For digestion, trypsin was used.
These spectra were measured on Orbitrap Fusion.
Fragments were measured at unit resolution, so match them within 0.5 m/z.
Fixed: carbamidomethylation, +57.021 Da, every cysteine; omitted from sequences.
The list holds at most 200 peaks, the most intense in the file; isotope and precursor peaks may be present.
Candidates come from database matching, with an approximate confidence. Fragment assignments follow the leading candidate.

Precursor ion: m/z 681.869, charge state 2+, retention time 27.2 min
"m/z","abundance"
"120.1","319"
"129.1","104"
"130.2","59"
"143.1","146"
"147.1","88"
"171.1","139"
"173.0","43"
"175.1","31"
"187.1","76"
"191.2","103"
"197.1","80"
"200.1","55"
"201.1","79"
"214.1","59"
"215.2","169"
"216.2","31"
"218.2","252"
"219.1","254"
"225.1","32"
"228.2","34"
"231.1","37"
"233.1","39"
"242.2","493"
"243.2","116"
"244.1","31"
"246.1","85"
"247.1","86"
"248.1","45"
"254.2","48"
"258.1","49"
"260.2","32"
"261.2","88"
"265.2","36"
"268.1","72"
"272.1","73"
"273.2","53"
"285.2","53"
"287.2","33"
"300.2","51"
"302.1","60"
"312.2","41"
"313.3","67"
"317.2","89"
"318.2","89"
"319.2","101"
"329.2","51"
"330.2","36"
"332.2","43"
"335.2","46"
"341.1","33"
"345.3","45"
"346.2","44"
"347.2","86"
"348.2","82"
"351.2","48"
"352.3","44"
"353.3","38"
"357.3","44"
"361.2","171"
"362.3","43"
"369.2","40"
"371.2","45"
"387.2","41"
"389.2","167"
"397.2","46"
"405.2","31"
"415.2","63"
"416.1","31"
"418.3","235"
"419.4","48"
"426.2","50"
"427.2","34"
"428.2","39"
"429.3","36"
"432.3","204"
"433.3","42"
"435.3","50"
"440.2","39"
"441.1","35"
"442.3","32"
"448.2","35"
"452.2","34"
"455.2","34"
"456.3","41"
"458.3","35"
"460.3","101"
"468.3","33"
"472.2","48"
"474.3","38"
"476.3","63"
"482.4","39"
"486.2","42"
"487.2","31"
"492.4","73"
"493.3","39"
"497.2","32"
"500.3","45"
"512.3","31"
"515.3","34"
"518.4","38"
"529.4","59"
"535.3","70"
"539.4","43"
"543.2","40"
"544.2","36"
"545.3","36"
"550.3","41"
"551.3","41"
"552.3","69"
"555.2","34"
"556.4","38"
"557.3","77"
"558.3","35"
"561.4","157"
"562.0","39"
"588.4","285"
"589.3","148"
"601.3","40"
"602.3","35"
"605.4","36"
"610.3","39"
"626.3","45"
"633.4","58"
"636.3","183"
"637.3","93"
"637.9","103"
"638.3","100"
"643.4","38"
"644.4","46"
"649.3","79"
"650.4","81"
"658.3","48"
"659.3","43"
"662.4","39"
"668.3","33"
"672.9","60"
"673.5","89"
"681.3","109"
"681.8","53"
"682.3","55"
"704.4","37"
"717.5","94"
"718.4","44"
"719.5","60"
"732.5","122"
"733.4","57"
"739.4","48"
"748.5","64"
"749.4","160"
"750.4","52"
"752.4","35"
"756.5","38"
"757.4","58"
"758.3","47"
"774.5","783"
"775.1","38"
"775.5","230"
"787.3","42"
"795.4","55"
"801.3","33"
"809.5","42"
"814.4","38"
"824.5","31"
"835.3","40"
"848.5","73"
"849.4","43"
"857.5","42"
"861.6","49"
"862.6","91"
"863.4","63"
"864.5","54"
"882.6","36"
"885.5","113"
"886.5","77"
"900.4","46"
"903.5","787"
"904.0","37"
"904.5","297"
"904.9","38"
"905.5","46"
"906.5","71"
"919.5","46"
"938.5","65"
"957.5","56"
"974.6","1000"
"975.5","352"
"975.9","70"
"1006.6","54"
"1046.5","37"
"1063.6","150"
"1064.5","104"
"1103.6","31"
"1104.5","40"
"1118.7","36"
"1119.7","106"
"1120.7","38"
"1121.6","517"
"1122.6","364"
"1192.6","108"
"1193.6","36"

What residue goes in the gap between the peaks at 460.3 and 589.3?
The spacing comes out at 129.0. That corresponds to glutamate (E), residue mass 129.0.

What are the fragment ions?
974.6 is y10, 903.5 is y9, 774.5 is y8, 1121.6 is y11, 242.2 is b3, 1122.6 is y11 isotope, 975.5 is y10 isotope, 120.1 is imm. F, 588.4 is y6, 218.2 is y2, 418.3 is y4, 432.3 is a5, 361.2 is a4, 389.2 is b4, 561.4 is a6 or y11 2+, 589.3 is b6, 885.5 is y9-H2O, 129.1 is b2, 460.3 is b5, 717.5 is y7, 317.2 is y3, 147.1 is y1, 214.1 is a3, 419.4 is y4 isotope, 718.4 is y7 isotope, 814.4 is b9-H2O, 756.5 is y8-H2O, 1046.5 is b11, 1103.6 is y11-H2O

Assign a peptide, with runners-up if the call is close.
#1 AGIFAEGEGITVAK [99%]

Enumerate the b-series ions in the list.
b2, b3, b4, b5, b6 and b11.

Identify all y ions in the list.
y1, y2, y3, y4, y6, y7, y8, y9, y10 and y11.

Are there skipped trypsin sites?
No site was missed.